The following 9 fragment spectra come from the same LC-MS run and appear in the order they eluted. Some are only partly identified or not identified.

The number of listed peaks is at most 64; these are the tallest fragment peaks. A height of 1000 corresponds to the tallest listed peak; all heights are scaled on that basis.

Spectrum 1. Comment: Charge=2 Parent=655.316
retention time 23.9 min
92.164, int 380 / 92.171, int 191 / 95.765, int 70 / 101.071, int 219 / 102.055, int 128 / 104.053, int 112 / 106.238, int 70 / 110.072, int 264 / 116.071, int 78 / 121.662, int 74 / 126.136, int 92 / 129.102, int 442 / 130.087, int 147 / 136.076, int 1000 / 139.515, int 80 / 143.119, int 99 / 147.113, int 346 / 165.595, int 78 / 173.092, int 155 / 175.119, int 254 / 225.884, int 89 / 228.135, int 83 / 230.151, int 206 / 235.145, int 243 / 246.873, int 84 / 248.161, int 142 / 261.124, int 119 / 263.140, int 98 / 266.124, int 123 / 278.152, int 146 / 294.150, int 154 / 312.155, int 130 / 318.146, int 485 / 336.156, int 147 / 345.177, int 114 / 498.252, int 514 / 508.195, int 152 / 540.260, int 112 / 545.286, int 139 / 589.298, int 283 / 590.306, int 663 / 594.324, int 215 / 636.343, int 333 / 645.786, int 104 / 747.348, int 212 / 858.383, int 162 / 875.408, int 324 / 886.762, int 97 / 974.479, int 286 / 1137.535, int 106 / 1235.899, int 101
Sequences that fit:
1. ATYVQDSPAETK: secure, 99%
Chemical formula: C56H88N14O22; Calculated mass: 1308.6198 Da; Share of listed intensity explained: 44%; Source protein: Gamma-aminobutyric acid receptor subunit alpha-3 (Gabra3, P26049); Measured neutral mass: 1308.617 Da
Peak annotations: 101.07 [imm Q], 102.06 [imm E], 129.10 [y1-H2O], 130.09 [y1-NH3], 136.08 [imm Y], 147.11 [y1], 173.09 [b2], 230.15 [y2-H2O], 248.16 [y2], 318.15 [b3-H2O], 336.16 [b3], 545.29 [y5], 747.35 [y7], 858.38 [y8-NH3], 875.41 [y8], 974.48 [y9], 1137.54 [y10]

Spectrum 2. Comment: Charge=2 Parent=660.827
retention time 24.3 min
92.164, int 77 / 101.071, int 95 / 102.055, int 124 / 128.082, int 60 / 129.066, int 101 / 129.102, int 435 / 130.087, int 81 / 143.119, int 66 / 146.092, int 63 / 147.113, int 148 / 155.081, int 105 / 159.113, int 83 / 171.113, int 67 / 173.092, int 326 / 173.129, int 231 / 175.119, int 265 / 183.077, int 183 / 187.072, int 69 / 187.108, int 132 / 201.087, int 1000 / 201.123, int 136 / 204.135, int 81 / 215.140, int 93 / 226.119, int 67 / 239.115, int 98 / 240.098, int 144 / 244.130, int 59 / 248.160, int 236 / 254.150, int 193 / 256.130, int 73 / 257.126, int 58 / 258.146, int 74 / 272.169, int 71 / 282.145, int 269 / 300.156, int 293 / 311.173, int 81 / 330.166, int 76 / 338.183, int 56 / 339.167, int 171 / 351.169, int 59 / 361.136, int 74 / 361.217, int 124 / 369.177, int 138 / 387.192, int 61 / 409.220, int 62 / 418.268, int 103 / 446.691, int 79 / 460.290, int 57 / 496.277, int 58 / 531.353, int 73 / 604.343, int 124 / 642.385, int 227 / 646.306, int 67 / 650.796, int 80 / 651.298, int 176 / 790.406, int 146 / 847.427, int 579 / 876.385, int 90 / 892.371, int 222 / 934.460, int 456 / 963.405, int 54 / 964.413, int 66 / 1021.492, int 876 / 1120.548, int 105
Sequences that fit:
1. EAVSSGEGGSVSVR: secure, 99%
Chemical formula: C52H89N17O23; Calculated mass: 1319.6317 Da; Share of listed intensity explained: 56%; Source protein: G protein-regulated inducer of neurite outgrowth 1 (Gprin1, Q3UNH4); Measured neutral mass: 1319.639 Da
Peak annotations: 102.06 [a1], 143.12 [internal AV-CO], 159.11 [internal VS-CO], 171.11 [internal AV], 173.09 [a2], 175.12 [y1], 183.08 [b2-H2O], 187.07 [internal GE], 187.11 [internal VS], 201.09 [b2], 226.12 [internal GSV-H2O], 244.13 [internal GSV], 258.15 [internal AVS], 282.15 [b3-H2O], 300.16 [b3], 361.14 [internal SSGE], 361.22 [y3], 369.18 [b4-H2O], 387.19 [b4], 460.29 [y4], 604.34 [y6], 790.41 [y8], 847.43 [y9], 934.46 [y10], 1021.49 [y11]

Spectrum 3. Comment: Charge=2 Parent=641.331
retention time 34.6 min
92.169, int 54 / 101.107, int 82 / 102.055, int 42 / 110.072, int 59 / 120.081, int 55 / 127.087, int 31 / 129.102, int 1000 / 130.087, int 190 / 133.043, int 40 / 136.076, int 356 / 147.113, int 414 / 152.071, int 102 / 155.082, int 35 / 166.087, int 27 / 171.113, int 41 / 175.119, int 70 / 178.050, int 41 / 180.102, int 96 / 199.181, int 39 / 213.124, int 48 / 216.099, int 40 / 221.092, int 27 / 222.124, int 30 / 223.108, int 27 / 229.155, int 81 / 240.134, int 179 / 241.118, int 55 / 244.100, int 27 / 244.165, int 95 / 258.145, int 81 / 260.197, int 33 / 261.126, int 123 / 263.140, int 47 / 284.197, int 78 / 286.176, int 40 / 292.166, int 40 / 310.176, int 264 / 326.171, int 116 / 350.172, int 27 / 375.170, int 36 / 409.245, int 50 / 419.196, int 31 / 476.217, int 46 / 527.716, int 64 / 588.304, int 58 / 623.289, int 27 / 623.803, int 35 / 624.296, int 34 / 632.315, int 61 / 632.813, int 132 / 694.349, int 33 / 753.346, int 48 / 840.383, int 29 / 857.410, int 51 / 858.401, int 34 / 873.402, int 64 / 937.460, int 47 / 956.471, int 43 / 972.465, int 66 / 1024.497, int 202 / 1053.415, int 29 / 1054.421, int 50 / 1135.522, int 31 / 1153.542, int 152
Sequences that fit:
1. KESVHVYYEK: uncertain, 55%
2. KESVHVYEYK: outside chance, 30%
These differ by one swap of neighbours.
Measured neutral mass: 1280.647 Da
Peak annotations, taking the likeliest candidate: 101.11 [a1], 102.06 [imm E], 110.07 [imm H], 129.10 [y1-H2O], 130.09 [y1-NH3], 136.08 [imm Y], 147.11 [y1], 240.13 [b2-H2O], 241.12 [b2-NH3], 258.15 [b2], 632.32 [p-H2O²⁺], 632.81 [p-NH3²⁺], 937.46 [y7], 1024.50 [y8], 1135.52 [b9], 1153.54 [y9]

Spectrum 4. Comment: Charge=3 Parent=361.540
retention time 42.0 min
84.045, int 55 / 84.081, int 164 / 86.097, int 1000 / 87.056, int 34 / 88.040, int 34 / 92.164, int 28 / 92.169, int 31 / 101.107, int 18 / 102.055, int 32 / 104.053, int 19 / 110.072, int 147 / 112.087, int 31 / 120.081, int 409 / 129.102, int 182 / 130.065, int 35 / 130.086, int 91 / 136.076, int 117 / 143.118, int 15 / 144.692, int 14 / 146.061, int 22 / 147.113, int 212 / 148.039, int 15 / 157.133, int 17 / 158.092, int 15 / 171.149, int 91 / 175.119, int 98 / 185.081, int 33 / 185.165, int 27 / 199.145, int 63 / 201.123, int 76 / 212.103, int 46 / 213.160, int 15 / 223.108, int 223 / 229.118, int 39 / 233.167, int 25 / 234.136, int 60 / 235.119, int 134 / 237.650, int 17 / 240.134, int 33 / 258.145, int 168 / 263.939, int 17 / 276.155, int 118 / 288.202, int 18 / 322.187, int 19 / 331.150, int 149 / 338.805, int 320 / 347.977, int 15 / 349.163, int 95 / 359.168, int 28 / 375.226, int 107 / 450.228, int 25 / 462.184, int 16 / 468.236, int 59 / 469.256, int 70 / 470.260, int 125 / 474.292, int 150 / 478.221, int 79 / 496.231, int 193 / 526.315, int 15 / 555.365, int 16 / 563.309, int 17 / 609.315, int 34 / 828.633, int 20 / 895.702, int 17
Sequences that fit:
1. HPNFLVVEK: secure, 99%
Chemical formula: C51H79N13O13; Calculated mass: 1081.5920 Da; Share of listed intensity explained: 71%; Source protein: V-type proton ATPase subunit F (Atp6v1f, Q9D1K2); Measured neutral mass: 1081.598 Da
Peak annotations: 84.05 [imm E-H2O], 84.08 [imm K-NH3], 86.10 [imm L/I], 87.06 [imm N], 101.11 [imm K], 102.06 [imm E], 110.07 [imm H], 120.08 [imm F], 129.10 [y1-H2O], 130.09 [y1-NH3], 147.11 [y1], 171.15 [internal VV-CO], 185.17 [internal LV-CO], 199.15 [internal VV], 201.12 [internal VE-CO], 212.10 [internal PN], 213.16 [internal LV], 229.12 [internal VE], 235.12 [b2], 237.65 [y4²⁺], 258.15 [y2-H2O], 276.16 [y2], 331.15 [b3-H2O], 349.16 [b3], 375.23 [y3], 468.24 [a4], 474.29 [y4], 478.22 [b4-H2O], 496.23 [b4], 609.32 [b5]

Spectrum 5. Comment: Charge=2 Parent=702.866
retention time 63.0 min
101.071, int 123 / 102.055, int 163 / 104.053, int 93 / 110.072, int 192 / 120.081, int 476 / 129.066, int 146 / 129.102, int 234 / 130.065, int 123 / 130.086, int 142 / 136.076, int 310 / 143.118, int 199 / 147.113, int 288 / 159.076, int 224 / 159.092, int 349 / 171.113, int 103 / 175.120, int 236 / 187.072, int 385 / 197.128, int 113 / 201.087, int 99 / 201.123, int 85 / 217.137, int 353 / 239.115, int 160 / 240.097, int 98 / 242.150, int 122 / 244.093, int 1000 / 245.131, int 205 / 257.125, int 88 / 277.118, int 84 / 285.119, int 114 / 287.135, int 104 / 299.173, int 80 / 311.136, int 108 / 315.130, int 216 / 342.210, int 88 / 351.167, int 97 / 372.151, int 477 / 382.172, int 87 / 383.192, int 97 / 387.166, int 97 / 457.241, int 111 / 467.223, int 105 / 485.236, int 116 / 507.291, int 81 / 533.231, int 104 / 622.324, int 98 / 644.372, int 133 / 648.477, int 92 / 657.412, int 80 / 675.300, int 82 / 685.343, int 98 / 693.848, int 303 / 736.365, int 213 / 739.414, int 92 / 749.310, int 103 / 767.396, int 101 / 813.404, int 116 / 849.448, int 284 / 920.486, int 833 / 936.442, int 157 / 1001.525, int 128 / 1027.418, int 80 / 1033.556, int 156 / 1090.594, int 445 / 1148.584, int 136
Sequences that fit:
1. QQFEEVVQELR: secure, 99%
Chemical formula: C61H97N17O21; Calculated mass: 1403.7045 Da; Share of listed intensity explained: 19%; Source protein: Pleckstrin homology domain-containing family D member 1 (Plekhd1, B2RPU2); Measured neutral mass: 1403.717 Da
Peak annotations: 101.07 [a1], 102.06 [imm E], 120.08 [imm F], 175.12 [y1], 239.12 [b2-H2O], 240.10 [b2-NH3], 257.13 [b2], 387.17 [b3-NH3], 533.23 [b4], 644.37 [y5], 693.85 [p-H2O²⁺], 1001.53 [y8], 1148.58 [y9]

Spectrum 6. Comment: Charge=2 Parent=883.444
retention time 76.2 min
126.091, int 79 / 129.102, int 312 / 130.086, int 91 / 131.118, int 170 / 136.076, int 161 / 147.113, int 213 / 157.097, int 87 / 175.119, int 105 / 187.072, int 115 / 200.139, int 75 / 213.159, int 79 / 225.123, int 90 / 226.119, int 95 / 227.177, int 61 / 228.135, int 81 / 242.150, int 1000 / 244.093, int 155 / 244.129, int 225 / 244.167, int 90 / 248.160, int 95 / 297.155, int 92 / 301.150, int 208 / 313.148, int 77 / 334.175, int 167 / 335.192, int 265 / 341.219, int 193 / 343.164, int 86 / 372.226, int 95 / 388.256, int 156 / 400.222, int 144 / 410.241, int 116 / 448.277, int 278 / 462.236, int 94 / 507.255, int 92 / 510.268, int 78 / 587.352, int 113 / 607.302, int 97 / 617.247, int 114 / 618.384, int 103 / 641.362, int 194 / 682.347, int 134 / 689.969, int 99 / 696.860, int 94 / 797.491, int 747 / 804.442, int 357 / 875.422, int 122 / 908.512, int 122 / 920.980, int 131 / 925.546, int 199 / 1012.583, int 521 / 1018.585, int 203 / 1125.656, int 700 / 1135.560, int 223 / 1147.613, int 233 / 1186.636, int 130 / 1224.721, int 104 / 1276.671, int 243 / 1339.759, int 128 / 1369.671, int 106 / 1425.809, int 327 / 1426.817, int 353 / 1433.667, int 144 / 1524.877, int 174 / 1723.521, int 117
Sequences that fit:
1. VGEGFEETLGEAVISTK: uncertain, 50%
2. VGEGFEETLGEAVLSTK: uncertain, 50%
These differ only by I and L, which have the same mass.
Measured neutral mass: 1764.873 Da
Peak annotations, taking the likeliest candidate: 129.10 [a2], 130.09 [y1-NH3], 147.11 [y1], 157.10 [b2], 244.09 [internal GEG], 248.16 [y2], 335.19 [y3], 343.16 [b4], 448.28 [y4], 618.38 [y6], 804.44 [y8], 1018.59 [y10], 1147.61 [y11], 1276.67 [y12]
Likely co-fragmented peptide: LQVSNVLSQPLAQAAVK (2+), giving 242.15 [b2], 341.22 [b3], 388.26 [y4], 587.35 [y6], 641.36 [b6], 797.49 [y8], 925.55 [y9], 1012.58 [y10], 1125.66 [y11], 1425.81 [y14], 1524.88 [y15]

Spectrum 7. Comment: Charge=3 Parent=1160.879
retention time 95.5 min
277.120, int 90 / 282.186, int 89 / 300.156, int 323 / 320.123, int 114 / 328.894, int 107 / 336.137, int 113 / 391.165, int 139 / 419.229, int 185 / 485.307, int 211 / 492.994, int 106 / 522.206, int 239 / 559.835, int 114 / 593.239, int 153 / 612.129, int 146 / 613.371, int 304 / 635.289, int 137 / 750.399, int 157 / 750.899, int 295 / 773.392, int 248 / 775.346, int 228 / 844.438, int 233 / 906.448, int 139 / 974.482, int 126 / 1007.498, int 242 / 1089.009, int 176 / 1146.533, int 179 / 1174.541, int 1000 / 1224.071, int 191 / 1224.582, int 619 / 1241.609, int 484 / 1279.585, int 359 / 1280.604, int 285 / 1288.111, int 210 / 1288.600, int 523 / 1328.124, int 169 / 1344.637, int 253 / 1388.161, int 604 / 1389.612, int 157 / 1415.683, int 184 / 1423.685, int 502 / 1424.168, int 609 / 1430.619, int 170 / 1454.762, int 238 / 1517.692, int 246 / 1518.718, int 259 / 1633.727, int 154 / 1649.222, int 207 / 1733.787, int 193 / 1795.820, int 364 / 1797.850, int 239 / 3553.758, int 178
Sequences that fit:
1. IADFGMASLQVGDSLLETSC[+57.0215]GSPHYAC[+57.0215]PEVIR: probable, 90%
Chemical formula: C149H234N40O50S3; Calculated mass: 3479.6160 Da; Share of listed intensity explained: 57%; Source protein: Serine/threonine-protein kinase BRSK2 (Brsk2, Q69Z98); Measured neutral mass: 3479.615 Da
Peak annotations: 300.16 [b3], 320.12 [internal DFG], 336.14 [internal FGM], 391.17 [internal ADFG], 613.37 [y5], 635.29 [b6], 773.39 [y6], 775.35 [b8-H2O], 844.44 [y7], 906.45 [b9], 1007.50 [y8], 1174.54 [y21²⁺], 1224.07 [y22²⁺], 1224.58 [y10-NH3], 1241.61 [y10], 1279.59 [y23-NH3²⁺], 1288.11 [y23²⁺], 1288.60 [b13-NH3], 1344.64 [y24²⁺], 1388.16 [y25²⁺], 1423.69 [y26²⁺], 1517.69 [y28²⁺], 1733.79 [y15]

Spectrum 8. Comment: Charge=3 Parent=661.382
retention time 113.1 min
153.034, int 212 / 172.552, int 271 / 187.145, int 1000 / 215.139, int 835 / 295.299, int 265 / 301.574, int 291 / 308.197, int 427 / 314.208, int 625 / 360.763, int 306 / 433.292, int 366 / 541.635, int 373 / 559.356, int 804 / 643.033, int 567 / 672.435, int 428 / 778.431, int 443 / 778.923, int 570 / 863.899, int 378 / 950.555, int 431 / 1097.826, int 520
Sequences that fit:
1. TIVLPPLTDQTMIGTLLR: probable, 90%
Chemical formula: C89H156N22O26S; Calculated mass: 1981.1282 Da; Share of listed intensity explained: 55%; Source protein: Protein unc-13 homolog A (Unc13a, Q4KUS2); Measured neutral mass: 1981.124 Da
Peak annotations: 187.15 [a2], 215.14 [b2], 308.20 [internal LPP], 314.21 [b3], 559.36 [y5], 672.44 [y6], 778.43 [y14²⁺], 950.56 [b9]

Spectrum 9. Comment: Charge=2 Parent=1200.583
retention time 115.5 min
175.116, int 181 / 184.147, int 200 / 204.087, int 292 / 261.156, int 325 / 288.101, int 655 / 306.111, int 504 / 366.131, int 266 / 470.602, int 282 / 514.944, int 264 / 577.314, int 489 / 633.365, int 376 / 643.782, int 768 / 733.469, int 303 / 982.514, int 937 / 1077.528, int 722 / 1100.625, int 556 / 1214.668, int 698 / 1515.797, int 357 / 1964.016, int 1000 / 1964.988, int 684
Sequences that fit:
1. SSMMPGFFSDVNPLSAVSSVVNK: probable, 90%
Chemical formula: C105H166N26O34S2; Calculated mass: 2399.1501 Da; Share of listed intensity explained: 55%; Source protein: Protein piccolo (Pclo, Q9QYX7); Measured neutral mass: 2399.151 Da
Peak annotations: 261.16 [y2], 288.10 [b3-H2O], 306.11 [b3], 633.37 [y6], 982.51 [y19²⁺], 1100.63 [y11], 1214.67 [y12], 1515.80 [y15], 1964.02 [y19]

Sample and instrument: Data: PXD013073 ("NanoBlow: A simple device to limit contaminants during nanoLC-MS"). Source organism: Mus musculus. Whole mouse brain lysed in SDC, reduced/alkylated, trypsin digested, HLB-SPE cleanup; Easy-nLC 1000 with 7 cm C18-AQ column, 12 or 120 min gradients, Q Exactive positive mode, top-15 DDA HCD. Recorded for this sample: material: brain tryptic digest; dose: 100 ng peptide injected. Digested with trypsin. Fragmentation: HCD; instrument: Q Exactive.